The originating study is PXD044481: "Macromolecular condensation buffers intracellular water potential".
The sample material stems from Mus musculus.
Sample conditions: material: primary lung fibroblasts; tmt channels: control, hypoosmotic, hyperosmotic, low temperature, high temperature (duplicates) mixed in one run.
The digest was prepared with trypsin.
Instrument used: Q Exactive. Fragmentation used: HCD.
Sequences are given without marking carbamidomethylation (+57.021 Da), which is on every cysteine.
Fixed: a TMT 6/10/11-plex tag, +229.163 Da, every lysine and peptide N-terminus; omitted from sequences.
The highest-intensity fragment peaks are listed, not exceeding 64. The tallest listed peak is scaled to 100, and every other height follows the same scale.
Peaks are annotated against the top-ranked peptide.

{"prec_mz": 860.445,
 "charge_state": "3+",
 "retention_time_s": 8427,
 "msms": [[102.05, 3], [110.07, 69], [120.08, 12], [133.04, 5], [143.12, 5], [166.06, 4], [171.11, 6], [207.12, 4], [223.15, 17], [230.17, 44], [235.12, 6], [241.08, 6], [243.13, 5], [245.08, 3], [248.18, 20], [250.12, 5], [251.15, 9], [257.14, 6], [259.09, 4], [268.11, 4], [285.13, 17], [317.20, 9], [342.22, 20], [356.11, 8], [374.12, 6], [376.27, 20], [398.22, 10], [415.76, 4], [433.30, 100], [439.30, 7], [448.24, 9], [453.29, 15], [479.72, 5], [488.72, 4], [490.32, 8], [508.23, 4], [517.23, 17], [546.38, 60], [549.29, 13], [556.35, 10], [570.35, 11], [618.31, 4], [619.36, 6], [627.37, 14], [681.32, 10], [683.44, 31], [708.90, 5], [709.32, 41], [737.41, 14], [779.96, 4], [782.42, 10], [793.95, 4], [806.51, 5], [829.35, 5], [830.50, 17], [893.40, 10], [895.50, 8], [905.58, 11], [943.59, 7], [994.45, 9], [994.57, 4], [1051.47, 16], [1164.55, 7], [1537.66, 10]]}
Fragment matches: y1 +K 376.27, y2 +G 433.30, y3 +I 546.38, y4 +H 683.44, y4(2+) 342.22, y5 +F 830.50, y5(2+) 415.76, y6 +L 943.59, b1 +S 317.20, b2 +M 448.24, b3 +T 549.29, b4 +C 709.32, b6 +PS 893.40, b7 +T 994.45, b8 +G 1051.47, b9 +L 1164.55, b12 +EED 1537.66, a4 681.32, int GL-CO 143.12, int GL 171.11, int HI-CO 223.15, int EE-H2O 241.08, int LE 243.13, int ED 245.08, int HI 251.15, int FH-CO 257.14, int EE 259.09, int FH 285.13, int EED-H2O 356.11, int EED 374.12, int LFH 398.22, Imm-E 102.05, Imm-H 110.07, Imm-F 120.08, Imm-C(cam) 133.04, whole tag 230.17
Putative peptide: SMTCPSTGLEEDVLFHIGK (prob. 0.99)
Elemental formula: C107[13C]8H185N25[15N]2O35S2; Calculated monoisotopic mass: 2578.3177 Da; Backbone bonds with an ion: 15 of 18; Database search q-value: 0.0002; Source protein: 2-oxoglutarate dehydrogenase complex component E1 (Ogdh, Q60597); Protein positions: 601-619; Species: Mus musculus